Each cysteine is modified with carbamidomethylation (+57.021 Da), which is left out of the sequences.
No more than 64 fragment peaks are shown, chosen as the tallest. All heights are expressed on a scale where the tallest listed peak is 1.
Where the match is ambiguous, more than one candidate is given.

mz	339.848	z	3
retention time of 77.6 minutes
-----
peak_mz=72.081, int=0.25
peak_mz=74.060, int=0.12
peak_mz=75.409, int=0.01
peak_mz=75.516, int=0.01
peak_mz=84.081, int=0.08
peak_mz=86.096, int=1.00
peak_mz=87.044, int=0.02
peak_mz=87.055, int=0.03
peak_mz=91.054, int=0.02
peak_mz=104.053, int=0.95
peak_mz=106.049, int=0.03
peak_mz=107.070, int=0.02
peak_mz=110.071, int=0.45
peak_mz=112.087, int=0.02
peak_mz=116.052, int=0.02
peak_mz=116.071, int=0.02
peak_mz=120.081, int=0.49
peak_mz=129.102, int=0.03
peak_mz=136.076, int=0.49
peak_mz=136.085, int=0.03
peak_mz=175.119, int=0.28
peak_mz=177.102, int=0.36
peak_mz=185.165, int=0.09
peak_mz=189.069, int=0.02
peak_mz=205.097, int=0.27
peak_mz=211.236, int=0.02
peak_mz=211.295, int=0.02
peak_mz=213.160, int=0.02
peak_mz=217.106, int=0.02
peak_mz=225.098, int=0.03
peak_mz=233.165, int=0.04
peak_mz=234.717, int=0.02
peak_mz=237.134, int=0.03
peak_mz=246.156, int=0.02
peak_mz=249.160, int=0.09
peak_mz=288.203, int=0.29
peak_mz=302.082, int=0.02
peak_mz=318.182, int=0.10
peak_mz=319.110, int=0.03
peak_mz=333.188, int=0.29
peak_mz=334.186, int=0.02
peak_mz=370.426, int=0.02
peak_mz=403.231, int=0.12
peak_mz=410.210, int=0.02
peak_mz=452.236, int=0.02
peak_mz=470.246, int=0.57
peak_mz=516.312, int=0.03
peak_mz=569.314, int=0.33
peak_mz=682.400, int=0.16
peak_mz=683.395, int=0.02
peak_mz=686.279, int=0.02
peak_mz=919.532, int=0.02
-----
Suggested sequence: MGFLVHSAR, 0.99
Modifications: none; Chemical formula: C45H72N14O11S; Theoretical neutral mass: 1016.5226 Da; Bond coverage: 7 of 8; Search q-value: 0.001; Organism: Helicobacter pylori; Measured neutral mass: 1016.522 Da; Residues the ladder does not order: M1-G2
Peak labels:
-----
peak_mz=72.081, int=0.25, ann=imm V
peak_mz=74.060, int=0.12, ann=unassigned
peak_mz=75.409, int=0.01, ann=unassigned
peak_mz=75.516, int=0.01, ann=unassigned
peak_mz=84.081, int=0.08, ann=unassigned
peak_mz=86.096, int=1.00, ann=imm L/I
peak_mz=87.044, int=0.02, ann=unassigned
peak_mz=87.055, int=0.03, ann=unassigned
peak_mz=91.054, int=0.02, ann=unassigned
peak_mz=104.053, int=0.95, ann=imm M
peak_mz=106.049, int=0.03, ann=unassigned
peak_mz=107.070, int=0.02, ann=unassigned
peak_mz=110.071, int=0.45, ann=imm H
peak_mz=112.087, int=0.02, ann=imm R-NH3
peak_mz=116.052, int=0.02, ann=unassigned
peak_mz=116.071, int=0.02, ann=unassigned
peak_mz=120.081, int=0.49, ann=imm F
peak_mz=129.102, int=0.03, ann=unassigned
peak_mz=136.076, int=0.49, ann=unassigned
peak_mz=136.085, int=0.03, ann=unassigned
peak_mz=175.119, int=0.28, ann=y1
peak_mz=177.102, int=0.36, ann=int(GF-CO)
peak_mz=185.165, int=0.09, ann=int(LV-CO)
peak_mz=189.069, int=0.02, ann=b2
peak_mz=205.097, int=0.27, ann=int(GF)
peak_mz=211.236, int=0.02, ann=unassigned
peak_mz=211.295, int=0.02, ann=unassigned
peak_mz=213.160, int=0.02, ann=int(LV)
peak_mz=217.106, int=0.02, ann=unassigned
peak_mz=225.098, int=0.03, ann=int(HS)
peak_mz=233.165, int=0.04, ann=unassigned
peak_mz=234.717, int=0.02, ann=unassigned
peak_mz=237.134, int=0.03, ann=int(VH)
peak_mz=246.156, int=0.02, ann=y2
peak_mz=249.160, int=0.09, ann=unassigned
peak_mz=288.203, int=0.29, ann=unassigned
peak_mz=302.082, int=0.02, ann=unassigned
peak_mz=318.182, int=0.10, ann=int(GFL)
peak_mz=319.110, int=0.03, ann=unassigned
peak_mz=333.188, int=0.29, ann=y3
peak_mz=334.186, int=0.02, ann=unassigned
peak_mz=370.426, int=0.02, ann=unassigned
peak_mz=403.231, int=0.12, ann=unassigned
peak_mz=410.210, int=0.02, ann=unassigned
peak_mz=452.236, int=0.02, ann=y4-H2O
peak_mz=470.246, int=0.57, ann=y4
peak_mz=516.312, int=0.03, ann=unassigned
peak_mz=569.314, int=0.33, ann=y5
peak_mz=682.400, int=0.16, ann=y6
peak_mz=683.395, int=0.02, ann=unassigned
peak_mz=686.279, int=0.02, ann=unassigned
peak_mz=919.532, int=0.02, ann=unassigned
-----

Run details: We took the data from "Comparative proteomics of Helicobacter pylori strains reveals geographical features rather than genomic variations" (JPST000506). Experimental condition: organism: Helicobacter pylori. Digestion protease: trypsin.